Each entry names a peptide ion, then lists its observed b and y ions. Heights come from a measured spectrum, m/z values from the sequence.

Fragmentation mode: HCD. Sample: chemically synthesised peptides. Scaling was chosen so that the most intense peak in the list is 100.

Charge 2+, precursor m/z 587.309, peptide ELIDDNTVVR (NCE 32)
* 175.119 (11) = y1+
* 243.134 (28) = b2+
* 274.187 (9) = y2+
* 356.218 (1) = b3+
* 373.256 (7) = y3+
* 466.246 (2) = y8++
* 474.303 (9) = y4+
* 588.346 (21) = y5+
* 703.373 (30) = y6+
* 801.362 (8) = b7+
* 818.400 (100) = y7+
* 931.484 (53) = y8+
* 1044.568 (2) = y9+

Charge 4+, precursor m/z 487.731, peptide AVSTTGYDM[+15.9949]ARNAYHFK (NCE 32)
* 147.113 (21) = y1+
* 171.113 (62) = b2+
* 258.145 (8) = b3+
* 294.181 (42) = y2+
* 385.191 (2) = y9+++
* 431.240 (19) = y3+
* 468.246 (4) = y7++
* 477.887 (7) = y11+++
* 496.894 (4) = y12+++
* 503.764 (11) = y8++
* 530.577 (8) = y13+++
* 552.247 (29) = b15+++
* 577.282 (20) = y9++
* 594.303 (8) = y4+
* 626.293 (3) = y16+++
* 634.796 (61) = y10++
* 665.341 (2) = y5+
* 716.327 (34) = y11++
* 744.838 (100) = y12++
* 779.383 (4) = y6+
* 795.352 (75) = b8+
* 845.886 (3) = y14++

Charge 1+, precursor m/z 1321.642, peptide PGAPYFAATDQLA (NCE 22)
* 486.235 (6) = b5+
* 633.303 (26) = b6+
* 689.346 (3) = y7+
* 704.340 (37) = b7+
* 775.377 (32) = b8+
* 836.415 (7) = y8+
* 876.425 (22) = b9+
* 991.452 (60) = b10+
* 1096.531 (40) = y10+
* 1119.510 (40) = b11+
* 1167.568 (9) = y11+
* 1224.589 (3) = y12+
* 1232.595 (100) = b12+

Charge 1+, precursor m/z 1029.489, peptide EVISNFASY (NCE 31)
* 229.118 (100) = b2+
* 269.113 (32) = y2+
* 342.202 (36) = b3+
* 429.234 (10) = b4+
* 543.277 (10) = b5+
* 690.346 (52) = b6+
* 761.383 (14) = b7+

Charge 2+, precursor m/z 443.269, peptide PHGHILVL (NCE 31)
* 132.102 (16) = y1+
* 215.103 (8) = b4++
* 231.170 (27) = y2+
* 235.119 (12) = b2+
* 271.645 (42) = b5++
* 292.140 (4) = b3+
* 328.187 (51) = b6++
* 377.722 (5) = b7++
* 394.742 (1) = y7++
* 429.199 (84) = b4+
* 542.283 (100) = b5+
* 655.367 (52) = b6+
* 754.436 (8) = b7+
* 788.478 (2) = y7+

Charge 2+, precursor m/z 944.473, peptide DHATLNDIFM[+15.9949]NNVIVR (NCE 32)
* 175.119 (13) = y1+
* 253.093 (100) = b2+
* 274.187 (6) = y2+
* 324.130 (56) = b3+
* 387.271 (9) = y3+
* 425.178 (27) = b4+
* 486.340 (3) = y4+
* 538.262 (7) = b5+
* 600.383 (3) = y5+
* 652.305 (6) = b6+
* 714.426 (6) = y6+
* 767.332 (11) = b7+
* 861.461 (5) = y7+
* 880.416 (6) = b8+
* 886.959 (2) = y15++
* 1008.530 (11) = y8+
* 1027.484 (2) = b9+
* 1121.614 (7) = y9+
* 1236.641 (5) = y10+
* 1350.683 (12) = y11+
* 1463.767 (5) = y12+
* 1564.815 (7) = y13+
* 1635.852 (5) = y14+

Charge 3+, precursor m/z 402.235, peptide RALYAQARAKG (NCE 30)
* 204.134 (3) = y2+
* 228.146 (12) = b2+
* 251.658 (2) = y5++
* 275.171 (2) = y3+
* 288.169 (5) = b5++
* 315.688 (4) = y6++
* 341.230 (100) = b3+
* 351.206 (5) = y7++
* 431.272 (7) = y4+
* 432.738 (1) = y8++
* 465.767 (14) = b8++
* 489.280 (1) = y9++
* 501.286 (7) = b9++
* 502.310 (48) = y5+
* 504.293 (94) = b4+
* 565.333 (9) = b10++
* 575.330 (36) = b5+
* 630.368 (38) = y6+
* 701.405 (18) = y7+
* 703.389 (4) = b6+
* 864.469 (2) = y8+

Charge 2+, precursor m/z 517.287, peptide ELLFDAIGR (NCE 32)
* 175.119 (5) = y1+
* 232.140 (17) = y2+
* 243.134 (44) = b2+
* 339.682 (4) = y6++
* 345.224 (12) = y3+
* 356.218 (6) = b3+
* 396.224 (2) = y7++
* 416.262 (48) = y4+
* 531.289 (83) = y5+
* 678.357 (100) = y6+
* 791.441 (59) = y7+
* 904.525 (2) = y8+

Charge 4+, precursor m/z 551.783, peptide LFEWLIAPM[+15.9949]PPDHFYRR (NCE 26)
* 175.119 (2) = y1+
* 261.160 (11) = b2+
* 363.186 (2) = y8+++
* 389.709 (13) = y5++
* 390.202 (11) = b3+
* 412.198 (2) = y9+++
* 444.549 (100) = y10+++
* 447.222 (3) = y6++
* 468.228 (17) = y11+++
* 495.749 (3) = y7++
* 544.275 (64) = y8++
* 576.282 (11) = b4+
* 617.793 (9) = y9++
* 666.319 (99) = y10++
* 689.366 (27) = b5+
* 701.838 (36) = y11++
* 758.380 (21) = y12++
* 778.411 (5) = y5+
* 802.450 (11) = b6+
* 814.922 (7) = y13++
* 873.487 (5) = b7+

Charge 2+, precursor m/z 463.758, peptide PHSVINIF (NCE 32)
* 166.086 (100) = y1+
* 235.119 (42) = b2+
* 279.170 (7) = y2+
* 322.151 (14) = b3+
* 324.677 (3) = b6++
* 421.219 (38) = b4+
* 534.303 (32) = b5+
* 648.346 (79) = b6+
* 761.430 (9) = b7+

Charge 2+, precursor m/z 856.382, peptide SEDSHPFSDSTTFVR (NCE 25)
* 175.119 (5) = y1+
* 217.082 (2) = b2+
* 421.256 (2) = y3+
* 556.200 (40) = b5+
* 578.785 (4) = y10++
* 647.315 (10) = y11++
* 653.253 (3) = b6+
* 690.831 (14) = y12++
* 710.383 (7) = y6+
* 748.344 (13) = y13++
* 800.321 (3) = b7+
* 825.410 (3) = y7+
* 887.353 (2) = b8+
* 912.442 (5) = y8+
* 1002.380 (4) = b9+
* 1059.510 (5) = y9+
* 1156.563 (100) = y10+
* 1537.644 (2) = b14+

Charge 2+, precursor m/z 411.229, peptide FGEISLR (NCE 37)
* 175.119 (42) = y1+
* 205.097 (31) = b2+
* 288.203 (9) = y2+
* 334.140 (7) = b3+
* 375.235 (38) = y3+
* 488.319 (52) = y4+
* 617.362 (29) = y5+
* 674.383 (100) = y6+

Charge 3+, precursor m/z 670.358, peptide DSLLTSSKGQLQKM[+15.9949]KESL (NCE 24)
* 132.102 (2) = y1+
* 203.066 (8) = b2+
* 219.134 (6) = y2+
* 316.150 (30) = b3+
* 376.205 (2) = y6++
* 429.234 (14) = b4+
* 496.776 (2) = y8++
* 530.282 (5) = b5+
* 589.316 (4) = y10++
* 617.314 (3) = b6+
* 623.307 (3) = y5+
* 653.363 (4) = y11++
* 696.879 (8) = y12++
* 740.395 (31) = y13++
* 751.402 (4) = y6+
* 790.919 (100) = y14++
* 831.448 (2) = b15++
* 847.461 (57) = y15++
* 895.969 (6) = b16++
* 904.003 (7) = y16++

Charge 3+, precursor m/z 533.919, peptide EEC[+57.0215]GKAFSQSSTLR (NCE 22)
* 175.119 (3) = y1+
* 238.645 (2) = y4++
* 259.092 (14) = b2+
* 282.161 (10) = y5++
* 288.203 (4) = y2+
* 346.190 (10) = y6++
* 389.251 (14) = y3+
* 389.706 (14) = y7++
* 419.123 (3) = b3+
* 455.192 (3) = b8++
* 463.241 (4) = y8++
* 476.283 (42) = y4+
* 498.759 (2) = y9++
* 519.221 (3) = b9++
* 562.807 (5) = y10++
* 563.315 (100) = y5+
* 591.317 (54) = y11++
* 671.333 (64) = y12++
* 691.373 (15) = y6+
* 735.854 (3) = y13++
* 778.405 (10) = y7+
* 822.345 (2) = b7+
* 909.377 (1) = b8+